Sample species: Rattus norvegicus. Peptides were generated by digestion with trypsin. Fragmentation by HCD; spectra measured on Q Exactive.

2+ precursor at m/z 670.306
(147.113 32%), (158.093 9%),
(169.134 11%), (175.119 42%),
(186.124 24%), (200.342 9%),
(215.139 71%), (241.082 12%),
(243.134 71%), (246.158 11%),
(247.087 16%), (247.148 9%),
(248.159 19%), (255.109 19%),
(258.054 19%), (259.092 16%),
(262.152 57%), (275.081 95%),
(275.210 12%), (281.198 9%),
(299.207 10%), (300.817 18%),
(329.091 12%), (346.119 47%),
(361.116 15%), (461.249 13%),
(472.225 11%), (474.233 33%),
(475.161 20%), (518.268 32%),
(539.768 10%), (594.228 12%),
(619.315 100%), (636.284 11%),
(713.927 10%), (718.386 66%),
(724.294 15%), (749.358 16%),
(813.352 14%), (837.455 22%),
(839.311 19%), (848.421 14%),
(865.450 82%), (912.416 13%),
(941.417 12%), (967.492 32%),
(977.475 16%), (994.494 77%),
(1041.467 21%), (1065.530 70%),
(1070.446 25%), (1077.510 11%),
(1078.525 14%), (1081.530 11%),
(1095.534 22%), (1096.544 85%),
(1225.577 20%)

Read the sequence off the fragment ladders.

The precursor is at m/z 670.306, its charge is 2+, and its neutral mass is 1338.597 Da.

For the y series, read from the C-terminus and start from water plus a proton (19.018):
y1 175.119: +156.101 = R
y2 246.158: +71.039 = A
y4 461.249: +215.091 = possibly N + T, or Q + S
y5 518.268: +57.019 = G
y6 619.315: +101.047 = T
y7 718.386: +99.071 = V
y8 865.450: +147.064 = F
y9 994.494: +129.044 = possibly E
y10 1065.530: +71.036 = A
y11 1225.577: +160.047 = C(+57.02)
From the last y ion to the intact peptide (MH+): 114.03 = N

b ions: N-terminus first, starting mass one proton (1.007):
b2 275.081: +274.074 = possibly C(+57.02) + N
b3 346.119: +71.038 = A
b4 475.161: +129.042 = possibly E

Result: NC(cam)A<129.042>FVTG<215.091>AR, incomplete where a mass is shown.

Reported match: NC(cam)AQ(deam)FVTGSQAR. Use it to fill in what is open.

Q(deam) weighs 129.043, for the gap of 129.042.
SQ weighs 215.091, for the gap of 215.091.
Calculated mass 1338.599 Da; observed 1338.597 Da.

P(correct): 99%
Ion assignments: 158.093 y1-NH3, 175.119 y1, 246.158 y2, 247.087 a2, 258.054 b2-NH3, 275.081 b2, 329.091 b3-NH3, 346.119 b3, 361.116 int. C(cam)AQ(deam), 461.249 y4, 475.161 b4, 518.268 y5, 619.315 y6, 718.386 y7, 848.421 y8-NH3, 865.450 y8, 977.475 y9-NH3, 994.494 y9, 1065.530 y10, 1225.577 y11